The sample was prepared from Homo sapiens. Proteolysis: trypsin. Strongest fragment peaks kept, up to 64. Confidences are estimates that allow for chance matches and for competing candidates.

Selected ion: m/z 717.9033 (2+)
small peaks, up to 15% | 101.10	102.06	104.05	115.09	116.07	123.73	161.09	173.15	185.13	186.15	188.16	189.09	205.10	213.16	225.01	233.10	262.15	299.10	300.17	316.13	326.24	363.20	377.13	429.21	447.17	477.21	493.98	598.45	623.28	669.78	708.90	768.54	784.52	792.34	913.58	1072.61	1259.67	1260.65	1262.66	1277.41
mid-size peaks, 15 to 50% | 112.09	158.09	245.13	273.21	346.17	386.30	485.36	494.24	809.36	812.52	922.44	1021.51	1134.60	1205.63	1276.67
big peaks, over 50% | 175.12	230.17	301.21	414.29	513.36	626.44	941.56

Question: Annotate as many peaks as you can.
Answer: 175.12 is y1 +R, 262.15 is y2 +S, 363.20 is y3 +T, 494.24 is y4 +M, 623.28 is y5 +E, 809.36 is y6 +W, 922.44 is y7 +L, 1021.51 is y8 +V, 1134.60 is y9 +L, 301.21 is b1 +(tmt)-A, 414.29 is b2 +L, 513.36 is b3 +V, 626.44 is b4 +L, 812.52 is b5 +W, 941.56 is b6 +E, 1072.61 is b7 +M, 158.09 is y1-17, 245.13 is y2-17, 346.17 is y3-17, 477.21 is y4-17, 792.34 is y6-17, 273.21 is a1, 386.30 is a2, 485.36 is a3, 598.45 is a4, 708.90 is precursor-18^2, 161.09 is int. TS-28, 189.09 is int. TS, 205.10 is int. MT-28, 213.16 is int. LV, 233.10 is int. MT, 300.17 is int. LW, 316.13 is int. WE, 326.24 is int. LVL, 429.21 is int. LWE, 447.17 is int. WEM, 102.06 is imm E, 104.05 is imm M, 112.09 is imm R-17, 230.17 is whole tag

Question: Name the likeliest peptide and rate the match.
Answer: (tmt)-ALVLWEMTSR - 99%

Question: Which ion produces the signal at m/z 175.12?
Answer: m/z 175.12 is assigned as y1, that is, the last residue (R), charge 1+.

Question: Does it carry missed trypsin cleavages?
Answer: Zero missed sites.

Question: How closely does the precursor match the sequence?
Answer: The calculated value is m/z 717.9025, and the resulting error is +1.2 ppm.

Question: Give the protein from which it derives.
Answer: TGF-beta receptor type-2 (TGFBR2, P37173), residues 451 to 460.